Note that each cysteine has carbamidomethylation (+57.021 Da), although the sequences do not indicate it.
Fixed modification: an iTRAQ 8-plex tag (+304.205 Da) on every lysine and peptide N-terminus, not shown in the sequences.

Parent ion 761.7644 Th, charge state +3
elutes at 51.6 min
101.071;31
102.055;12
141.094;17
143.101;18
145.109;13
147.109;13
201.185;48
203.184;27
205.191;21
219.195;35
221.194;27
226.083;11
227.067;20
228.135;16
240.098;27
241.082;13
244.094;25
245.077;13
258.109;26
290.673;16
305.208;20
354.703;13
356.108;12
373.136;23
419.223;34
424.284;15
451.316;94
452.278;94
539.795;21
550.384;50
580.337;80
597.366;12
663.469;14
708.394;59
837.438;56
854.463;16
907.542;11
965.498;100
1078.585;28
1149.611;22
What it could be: {"FQQEQLAVQDELVK": "confident"}
PTMs: only the fixed ones
Error: -0.8 ppm
Intensity explained: 69%
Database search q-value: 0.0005
Residues the ladder does not order: V8-Q9, D10-E11
Interpreted peaks: [(101.071, "immonium Q"), (102.055, "immonium E"), (227.067, "internal DE-H2O"), (228.135, "internal VQ"), (240.098, "internal QE-H2O"), (244.094, "internal QD"), (245.077, "internal DE"), (258.109, "internal QE"), (305.208, "cleaved tag"), (373.136, "internal QDE"), (424.284, "a1"), (451.316, "y1"), (452.278, "b1"), (550.384, "y2"), (580.337, "b2"), (663.469, "y3"), (708.394, "b3"), (837.438, "b4"), (907.542, "y5"), (965.498, "b5"), (1078.585, "b6"), (1149.611, "b7")]

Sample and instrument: The sample under study is from Rattus rattus. Conditions of this sample: material: INS-1E insulinoma cells; strain: INS-1E. The protease used was trypsin. Fragment spectra were generated by HCD and measured on LTQ Orbitrap Velos.